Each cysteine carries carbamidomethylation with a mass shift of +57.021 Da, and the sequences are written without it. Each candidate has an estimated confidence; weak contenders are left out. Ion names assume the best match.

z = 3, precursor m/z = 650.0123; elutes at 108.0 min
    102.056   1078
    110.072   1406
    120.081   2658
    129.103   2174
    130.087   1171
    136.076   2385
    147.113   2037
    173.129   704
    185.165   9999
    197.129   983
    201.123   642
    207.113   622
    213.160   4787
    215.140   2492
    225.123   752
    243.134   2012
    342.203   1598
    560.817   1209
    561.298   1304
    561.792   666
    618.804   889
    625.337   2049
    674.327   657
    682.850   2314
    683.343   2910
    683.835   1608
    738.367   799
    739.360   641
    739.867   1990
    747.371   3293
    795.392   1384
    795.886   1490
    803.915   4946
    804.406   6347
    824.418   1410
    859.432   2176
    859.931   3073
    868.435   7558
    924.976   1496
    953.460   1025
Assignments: y1 (147.113), y9^2 (560.817), y10^2 (625.337), y11^2 (682.850), y12^2 (747.371), y13^2 (803.915), y14^2 (868.435), y15^2 (924.976), b2 (213.160), b3 (342.203), y1-18 (129.103), y1-17 (130.087), y12-18^2 (738.367), y14-18^2 (859.432), a2 (185.165), LE-28 internal (215.140), LE-18 internal (225.123), LE internal (243.134), imm E (102.056), imm F (120.081), y14-18^2 iso1 (859.931)
First choice: VLELEDELQESRGFRK (secure, 99%)
Modified residues: none | Calculated monoisotopic mass: 1947.0062 Da | Mass error: +4.6 ppm | Matched intensity: 67% | Neutral mass: 1947.015 Da | Residues whose order the peaks leave open: L8-R15

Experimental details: Taxon: Homo sapiens. Experimental condition: method: Q Exactive, LC-MS/MS. Digest: trypsin. Peptides were fragmented with HCD.